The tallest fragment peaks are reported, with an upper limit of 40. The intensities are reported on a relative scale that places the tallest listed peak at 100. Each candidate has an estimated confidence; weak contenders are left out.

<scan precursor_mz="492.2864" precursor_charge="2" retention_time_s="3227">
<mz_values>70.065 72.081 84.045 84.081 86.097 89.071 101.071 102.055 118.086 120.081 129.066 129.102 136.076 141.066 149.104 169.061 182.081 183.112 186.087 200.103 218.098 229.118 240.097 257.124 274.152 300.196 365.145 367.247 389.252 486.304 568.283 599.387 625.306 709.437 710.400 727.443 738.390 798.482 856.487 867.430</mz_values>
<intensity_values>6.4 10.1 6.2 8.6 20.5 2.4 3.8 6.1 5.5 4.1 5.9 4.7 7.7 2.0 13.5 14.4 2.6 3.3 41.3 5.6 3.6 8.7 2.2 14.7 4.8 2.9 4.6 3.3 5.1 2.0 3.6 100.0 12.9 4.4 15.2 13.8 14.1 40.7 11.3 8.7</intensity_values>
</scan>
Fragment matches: 389.252 y3 +RTL | 599.387 y5 +PL | 300.196 y5^2 | 727.443 y6 +Q | 798.482 y7 +A | 186.087 b2 +GQ | 257.124 b3 +A | 709.437 y6-H2O | 169.061 b2-NH3 | 240.097 b3-NH3 | 200.103 QA internal | 367.247 PLR internal | 70.065 imm P | 84.045 imm Q-NH3 | 86.097 imm L/I | 101.071 imm Q
Rank 1: GQAQPLRTL, confident
Mods: none; Chemical formula: C42H74N14O13; Calculated monoisotopic mass: 982.5560 Da; Mass error: +2.3 ppm; Share of listed intensity explained: 63%; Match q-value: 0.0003; Protein: TBC1 domain family member 5 (TBC1D5, Q92609); Residues: 733-741; Protein's organism: Homo sapiens; Measured neutral mass: 982.558 Da

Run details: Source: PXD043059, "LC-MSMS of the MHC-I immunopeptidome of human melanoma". Source species: Homo sapiens. Sample details: extract: MHC class I immunoprecipitated peptides. Peptides analyzed as is, no protease digest. The measurements were made on orbitrap.